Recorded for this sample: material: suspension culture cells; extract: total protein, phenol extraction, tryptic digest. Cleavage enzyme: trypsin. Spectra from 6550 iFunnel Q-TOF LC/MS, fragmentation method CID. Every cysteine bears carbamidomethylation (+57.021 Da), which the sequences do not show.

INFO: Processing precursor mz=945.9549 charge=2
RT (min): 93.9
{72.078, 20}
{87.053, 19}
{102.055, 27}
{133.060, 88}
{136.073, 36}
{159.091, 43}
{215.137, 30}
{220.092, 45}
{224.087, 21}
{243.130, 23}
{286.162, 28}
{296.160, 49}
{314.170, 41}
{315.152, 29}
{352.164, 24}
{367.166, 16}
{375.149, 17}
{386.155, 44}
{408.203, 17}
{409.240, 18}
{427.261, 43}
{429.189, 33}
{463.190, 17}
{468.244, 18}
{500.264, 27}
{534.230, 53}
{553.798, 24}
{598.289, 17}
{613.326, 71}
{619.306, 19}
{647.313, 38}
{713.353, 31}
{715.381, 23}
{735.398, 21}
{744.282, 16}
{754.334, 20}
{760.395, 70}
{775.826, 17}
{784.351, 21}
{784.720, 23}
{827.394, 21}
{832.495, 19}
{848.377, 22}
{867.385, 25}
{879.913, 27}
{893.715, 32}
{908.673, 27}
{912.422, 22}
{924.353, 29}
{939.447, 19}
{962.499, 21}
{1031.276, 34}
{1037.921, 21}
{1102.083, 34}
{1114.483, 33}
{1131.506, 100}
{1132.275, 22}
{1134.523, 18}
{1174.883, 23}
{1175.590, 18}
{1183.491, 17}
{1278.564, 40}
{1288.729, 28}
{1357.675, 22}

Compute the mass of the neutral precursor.
Applying (m/z − 1.00728) × 2 yields 1889.895 Da.

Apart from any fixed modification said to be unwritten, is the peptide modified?
No, nothing to report.

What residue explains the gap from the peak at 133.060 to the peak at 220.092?
The spacing of 87.032 matches serine (S), whose residue mass is 87.032.

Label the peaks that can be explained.
133.060 → y1
220.092 → y2
534.230 → y4
848.377 → y7
1131.506 → y10
1278.564 → y11
243.130 → b2
314.170 → b3
427.261 → b4
613.326 → b5
760.395 → b6
1357.675 → b12
1114.483 → y10-NH3
296.160 → b3-H2O
409.240 → b4-H2O
102.055 → a1
215.137 → a2
429.189 → internal NWQ
72.078 → imm V
159.091 → imm W

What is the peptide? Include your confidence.
EIALWFPEGTVNWQSN
Confidence: 0.99

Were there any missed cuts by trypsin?
There are none.